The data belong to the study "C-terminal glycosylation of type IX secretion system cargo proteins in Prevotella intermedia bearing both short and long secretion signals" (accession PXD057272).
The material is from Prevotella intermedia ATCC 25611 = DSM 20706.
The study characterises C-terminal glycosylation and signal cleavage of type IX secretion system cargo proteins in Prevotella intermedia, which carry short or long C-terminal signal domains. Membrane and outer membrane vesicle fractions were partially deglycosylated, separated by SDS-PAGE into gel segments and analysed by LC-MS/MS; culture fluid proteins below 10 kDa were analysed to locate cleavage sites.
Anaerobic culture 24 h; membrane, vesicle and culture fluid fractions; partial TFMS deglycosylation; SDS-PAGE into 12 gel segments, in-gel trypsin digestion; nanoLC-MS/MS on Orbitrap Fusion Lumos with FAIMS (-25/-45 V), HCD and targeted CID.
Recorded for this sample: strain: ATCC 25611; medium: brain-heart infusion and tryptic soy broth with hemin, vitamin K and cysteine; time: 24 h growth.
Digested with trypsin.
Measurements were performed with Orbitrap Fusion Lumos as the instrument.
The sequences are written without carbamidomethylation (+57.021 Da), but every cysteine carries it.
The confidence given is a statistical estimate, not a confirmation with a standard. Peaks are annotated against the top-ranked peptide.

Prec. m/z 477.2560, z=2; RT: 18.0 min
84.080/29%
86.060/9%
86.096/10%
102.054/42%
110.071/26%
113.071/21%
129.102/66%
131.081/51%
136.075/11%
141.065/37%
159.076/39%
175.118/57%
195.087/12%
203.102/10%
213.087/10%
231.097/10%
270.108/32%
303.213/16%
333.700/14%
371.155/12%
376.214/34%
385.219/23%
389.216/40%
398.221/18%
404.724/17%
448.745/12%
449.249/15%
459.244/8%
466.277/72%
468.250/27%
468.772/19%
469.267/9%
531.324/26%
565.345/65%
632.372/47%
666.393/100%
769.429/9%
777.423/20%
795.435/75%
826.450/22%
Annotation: y1 +R = 175.12, y2 +K = 303.21, y3 +Y = 466.28, y4 +V = 565.35, y5 +T = 666.39, y5^2+ = 333.70, y6 +E = 795.44, y6^2+ = 398.22, y7^2+ +T = 448.75, b2 +GT = 159.08, y3-NH3 = 449.25, y6-H2O = 777.42, y6-H2O^2+ = 389.22, b2-H2O = 141.07, b3-H2O = 270.11, b4-H2O = 371.16, a2 = 131.08, p-H2O^2+ = 468.25, int TE-CO = 203.10, int TE-H2O = 213.09, int TE = 231.10, immonium K-NH3 = 84.08, immonium E = 102.05, immonium Y = 136.08
Proposed peptide: GTETVYKR
ID confidence: 0.99
Mods: none; Molecular formula: C41H68N12O14; Error: -0.4 ppm; Backbone bonds with an ion: 7 of 7; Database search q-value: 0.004; Measured neutral mass: 952.497 Da